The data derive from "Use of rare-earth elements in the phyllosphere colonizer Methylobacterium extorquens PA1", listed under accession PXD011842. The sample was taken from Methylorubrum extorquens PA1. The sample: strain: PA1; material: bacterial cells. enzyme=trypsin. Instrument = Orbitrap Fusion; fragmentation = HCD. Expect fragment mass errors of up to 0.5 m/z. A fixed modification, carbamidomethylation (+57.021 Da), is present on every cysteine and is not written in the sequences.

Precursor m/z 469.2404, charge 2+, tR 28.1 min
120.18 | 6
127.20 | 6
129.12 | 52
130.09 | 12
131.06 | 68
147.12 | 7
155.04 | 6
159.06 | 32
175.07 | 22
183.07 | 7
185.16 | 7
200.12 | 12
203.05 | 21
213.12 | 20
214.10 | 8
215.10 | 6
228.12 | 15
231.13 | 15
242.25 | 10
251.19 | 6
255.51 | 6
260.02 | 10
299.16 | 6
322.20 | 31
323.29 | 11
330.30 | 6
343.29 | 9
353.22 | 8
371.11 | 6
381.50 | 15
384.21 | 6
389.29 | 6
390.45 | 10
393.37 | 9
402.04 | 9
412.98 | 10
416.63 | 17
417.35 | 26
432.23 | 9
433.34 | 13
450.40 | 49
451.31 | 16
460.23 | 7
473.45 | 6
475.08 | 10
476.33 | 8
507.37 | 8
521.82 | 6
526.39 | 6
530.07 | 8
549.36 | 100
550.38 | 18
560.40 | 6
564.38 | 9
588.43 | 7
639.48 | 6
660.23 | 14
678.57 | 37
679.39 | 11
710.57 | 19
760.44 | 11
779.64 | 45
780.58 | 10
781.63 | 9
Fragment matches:
mz,ion
175.07,y1 +R
322.20,y2 +F
450.40,y3 +Q
549.36,y4 +V
678.57,y5 +E
779.64,y6 +T
390.45,y6 2+
159.06,b2 +SA
260.02,b3 +T
389.29,b4 +E
432.23,y3-H2O
433.34,y3-NH3
242.25,b3-H2O
371.11,b4-H2O
131.06,a2
588.43,a6
120.18,imm. F
451.31,y3 13C
550.38,y4 13C
679.39,y5 13C
780.58,y6 13C
Peptide call: SATEVQFR, 0.99
Mods: none
Molecular formula: C40H64N12O14
Monoisotopic mass: 936.4665 Da
Measured neutral mass: 936.466 Da
Residues whose order the peaks leave open: S1-A2